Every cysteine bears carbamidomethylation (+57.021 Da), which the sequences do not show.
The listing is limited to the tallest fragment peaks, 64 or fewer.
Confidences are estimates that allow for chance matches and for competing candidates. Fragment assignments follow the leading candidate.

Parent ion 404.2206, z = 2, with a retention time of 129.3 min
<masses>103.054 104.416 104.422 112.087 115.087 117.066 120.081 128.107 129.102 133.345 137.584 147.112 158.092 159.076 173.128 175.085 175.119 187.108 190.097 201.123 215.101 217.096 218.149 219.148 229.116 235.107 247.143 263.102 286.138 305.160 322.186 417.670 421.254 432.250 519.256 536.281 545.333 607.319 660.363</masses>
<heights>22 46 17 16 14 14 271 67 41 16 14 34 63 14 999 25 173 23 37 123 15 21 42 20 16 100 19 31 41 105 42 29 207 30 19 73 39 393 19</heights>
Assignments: 175.119 [y1]; 322.186 [y2]; 421.254 [y3]; 536.281 [y4]; 607.319 [y5]; 201.123 [b2]; 158.092 [y1-NH3]; 305.160 [y2-NH3]; 519.256 [y4-NH3]; 173.128 [a2]; 187.108 [int DV-CO]; 215.101 [int DV]; 219.148 [int VF-CO]; 247.143 [int VF]; 286.138 [int ADV]; 112.087 [R-NH3 immonium]; 120.081 [F immonium]
ID: SLADVFR (0.99)
Molecular formula: C36H58N10O11
Monoisotopic mass: 806.4287 Da
Bond coverage: 5 of 6
Protein: 3-hydroxyisobutyryl-CoA hydrolase (L490_2434, A0ABR4RGW6)
Residues: 316-322
Species: Bordetella bronchiseptica
Observed mass: 806.427 Da
Residues the ladder does not order: S1-L2

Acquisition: Organism: Bordetella bronchiseptica. Recorded for this sample: material: cells; medium: Stainer-Scholte medium. The digestion used trypsin. Data acquired on Q Exactive.